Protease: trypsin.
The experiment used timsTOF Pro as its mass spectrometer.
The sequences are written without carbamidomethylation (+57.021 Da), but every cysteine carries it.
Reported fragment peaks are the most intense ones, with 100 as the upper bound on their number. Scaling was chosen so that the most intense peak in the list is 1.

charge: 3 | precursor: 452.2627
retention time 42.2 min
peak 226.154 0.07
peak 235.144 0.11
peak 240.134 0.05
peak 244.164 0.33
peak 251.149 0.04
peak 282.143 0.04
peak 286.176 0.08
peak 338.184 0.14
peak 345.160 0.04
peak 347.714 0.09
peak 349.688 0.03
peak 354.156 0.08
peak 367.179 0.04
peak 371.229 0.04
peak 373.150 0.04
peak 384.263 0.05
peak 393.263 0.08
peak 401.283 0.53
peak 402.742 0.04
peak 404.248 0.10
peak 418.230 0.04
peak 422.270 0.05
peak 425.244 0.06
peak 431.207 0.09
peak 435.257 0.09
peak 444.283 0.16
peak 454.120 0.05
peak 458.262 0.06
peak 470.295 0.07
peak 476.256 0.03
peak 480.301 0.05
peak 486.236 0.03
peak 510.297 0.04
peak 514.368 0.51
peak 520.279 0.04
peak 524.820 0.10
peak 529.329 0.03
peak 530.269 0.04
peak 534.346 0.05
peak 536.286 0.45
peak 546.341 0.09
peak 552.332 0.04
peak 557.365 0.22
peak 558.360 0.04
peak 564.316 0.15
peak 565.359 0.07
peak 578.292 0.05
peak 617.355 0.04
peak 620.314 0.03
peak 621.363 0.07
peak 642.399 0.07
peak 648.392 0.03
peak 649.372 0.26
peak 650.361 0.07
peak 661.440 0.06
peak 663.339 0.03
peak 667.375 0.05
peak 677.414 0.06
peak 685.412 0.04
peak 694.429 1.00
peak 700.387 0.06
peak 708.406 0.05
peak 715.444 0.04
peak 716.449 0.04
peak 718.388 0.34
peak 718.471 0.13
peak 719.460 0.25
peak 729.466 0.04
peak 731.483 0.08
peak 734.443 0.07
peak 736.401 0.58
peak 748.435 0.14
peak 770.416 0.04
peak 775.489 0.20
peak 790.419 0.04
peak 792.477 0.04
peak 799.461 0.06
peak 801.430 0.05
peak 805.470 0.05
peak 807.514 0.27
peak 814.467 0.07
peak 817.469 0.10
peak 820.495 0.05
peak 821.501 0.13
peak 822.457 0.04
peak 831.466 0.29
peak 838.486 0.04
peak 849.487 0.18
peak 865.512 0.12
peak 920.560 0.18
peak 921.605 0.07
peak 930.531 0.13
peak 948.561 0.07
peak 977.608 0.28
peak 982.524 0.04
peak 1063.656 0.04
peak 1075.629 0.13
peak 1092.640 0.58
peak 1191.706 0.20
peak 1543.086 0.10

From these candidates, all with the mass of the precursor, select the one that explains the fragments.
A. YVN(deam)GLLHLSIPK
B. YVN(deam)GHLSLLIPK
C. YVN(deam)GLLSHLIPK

Candidate A: YVN(deam)GLLHLSIPK. For the b and y ions, the match counts are 9 for A, 4 for B and 7 for C.

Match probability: 0.98
Ions assigned:
y2+ 244.164
y4+ 444.283
y5+ 557.365
y6+ 694.429
y6++ 347.714
y7+ 807.514
y9+ 977.608
y10+ 1092.640
y11+ 1191.706
y2-H2O+ 226.154
y9-H2O++ 480.301
y10-NH3+ 1075.629
b5-H2O+ 530.269
a2+ 235.144
int HLS 338.184